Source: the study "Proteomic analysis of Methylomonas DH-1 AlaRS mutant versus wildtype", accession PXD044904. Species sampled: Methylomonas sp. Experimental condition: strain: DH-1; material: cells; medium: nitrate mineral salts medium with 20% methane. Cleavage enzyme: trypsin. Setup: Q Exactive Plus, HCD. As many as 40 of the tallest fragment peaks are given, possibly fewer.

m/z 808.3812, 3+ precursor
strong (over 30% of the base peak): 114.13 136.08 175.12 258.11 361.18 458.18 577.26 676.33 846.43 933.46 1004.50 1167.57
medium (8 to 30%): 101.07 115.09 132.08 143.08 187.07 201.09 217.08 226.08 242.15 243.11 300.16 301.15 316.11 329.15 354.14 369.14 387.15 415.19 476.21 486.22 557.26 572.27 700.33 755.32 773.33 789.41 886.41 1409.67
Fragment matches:
175.12 y1
361.18 y3
476.21 y4
577.26 y5
676.33 y6
789.41 y7
846.43 y8
933.46 y9
1004.50 y10
1167.57 y11
1409.67 y13
143.08 b2
258.11 b3
329.15 b4
458.18 b5
557.26 b6
773.33 b8
886.41 b9
755.32 b8-H2O
115.09 a2
301.15 a4
187.07 int(AD)
201.09 int(AE)
217.08 int(SE)
242.15 int(IQ)
243.11 int(QN)
300.16 int(AEV)
316.11 int(DAE)
387.15 int(ADAE)
101.07 Q immonium
136.08 Y immonium
ID: AADAEVSEIQNQYASGLVTDGER (firm, 99%)
Calculated monoisotopic mass: 2422.1248 Da
Intensity explained: 90%
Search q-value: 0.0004
Protein: DNA-directed RNA polymerase subunit beta' (rpoC, A0AA91DHX9)
Residues: 652-674
Residues whose order the peaks leave open: S7-E8, N11-Q12, G21-E22